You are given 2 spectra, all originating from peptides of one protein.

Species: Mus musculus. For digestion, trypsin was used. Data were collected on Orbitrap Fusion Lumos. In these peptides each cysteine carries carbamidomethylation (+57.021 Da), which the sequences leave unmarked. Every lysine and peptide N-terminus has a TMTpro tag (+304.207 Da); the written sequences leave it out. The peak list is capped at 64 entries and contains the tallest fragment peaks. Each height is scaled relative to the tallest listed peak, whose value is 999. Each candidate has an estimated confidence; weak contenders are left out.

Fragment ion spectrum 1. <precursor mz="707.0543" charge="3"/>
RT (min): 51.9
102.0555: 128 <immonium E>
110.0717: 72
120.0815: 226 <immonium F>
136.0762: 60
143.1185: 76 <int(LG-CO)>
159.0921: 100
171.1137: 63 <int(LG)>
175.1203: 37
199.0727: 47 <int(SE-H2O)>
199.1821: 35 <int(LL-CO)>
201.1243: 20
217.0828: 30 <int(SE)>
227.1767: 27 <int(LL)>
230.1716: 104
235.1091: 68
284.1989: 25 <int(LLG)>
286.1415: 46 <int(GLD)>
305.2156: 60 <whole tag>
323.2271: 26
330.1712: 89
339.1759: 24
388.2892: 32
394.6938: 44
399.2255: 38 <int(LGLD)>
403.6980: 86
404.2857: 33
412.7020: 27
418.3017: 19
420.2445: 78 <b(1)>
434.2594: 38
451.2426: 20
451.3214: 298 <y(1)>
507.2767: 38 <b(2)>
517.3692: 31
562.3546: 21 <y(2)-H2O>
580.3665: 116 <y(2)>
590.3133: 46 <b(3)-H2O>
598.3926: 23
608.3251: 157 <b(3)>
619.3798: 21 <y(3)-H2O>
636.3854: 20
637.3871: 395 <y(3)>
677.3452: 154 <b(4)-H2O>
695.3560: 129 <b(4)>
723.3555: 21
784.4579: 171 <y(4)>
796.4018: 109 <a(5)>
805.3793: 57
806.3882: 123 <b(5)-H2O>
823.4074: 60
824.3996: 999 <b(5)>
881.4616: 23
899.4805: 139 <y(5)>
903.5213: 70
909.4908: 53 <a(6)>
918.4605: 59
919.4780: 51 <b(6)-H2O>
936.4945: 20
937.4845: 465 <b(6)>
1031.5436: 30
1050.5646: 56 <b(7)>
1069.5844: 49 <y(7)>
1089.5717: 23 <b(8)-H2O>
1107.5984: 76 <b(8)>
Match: DSTSELLGLDFGEK
Match probability: 99%
Next best: nothing close
Likely also present: VLVDDGWILAYCHVR (3+, m/z 707.39): 175.1203 -> y(1); 517.3692 -> b(2); 805.3793 -> y(6); 903.5213 -> b(6); 918.4605 -> y(7); 1031.5436 -> y(8)

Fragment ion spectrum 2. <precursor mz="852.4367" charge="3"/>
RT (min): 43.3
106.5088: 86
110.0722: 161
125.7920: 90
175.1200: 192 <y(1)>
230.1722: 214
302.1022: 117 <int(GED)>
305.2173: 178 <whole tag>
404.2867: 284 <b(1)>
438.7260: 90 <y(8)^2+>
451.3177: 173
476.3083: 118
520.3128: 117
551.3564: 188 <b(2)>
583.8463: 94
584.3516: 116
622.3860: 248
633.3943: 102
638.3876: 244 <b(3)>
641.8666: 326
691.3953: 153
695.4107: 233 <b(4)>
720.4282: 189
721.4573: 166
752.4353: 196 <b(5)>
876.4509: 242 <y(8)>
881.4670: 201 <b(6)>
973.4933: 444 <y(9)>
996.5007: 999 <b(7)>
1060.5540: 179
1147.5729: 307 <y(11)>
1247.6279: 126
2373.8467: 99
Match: VFSGGEDLEAVSSPPTSESLSR
Match probability: 99%
Next best: nothing close

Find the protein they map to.
Ribosomal protein S6 kinase delta-1 (Rps6kc1, Q8BLK9).

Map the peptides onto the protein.
VFSGGEDLEAVSSPPTSESLSR (565-586), DSTSELLGLDFGEK (601-614).

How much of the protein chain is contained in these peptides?
Sequence coverage is 3% (36 of 1056 residues).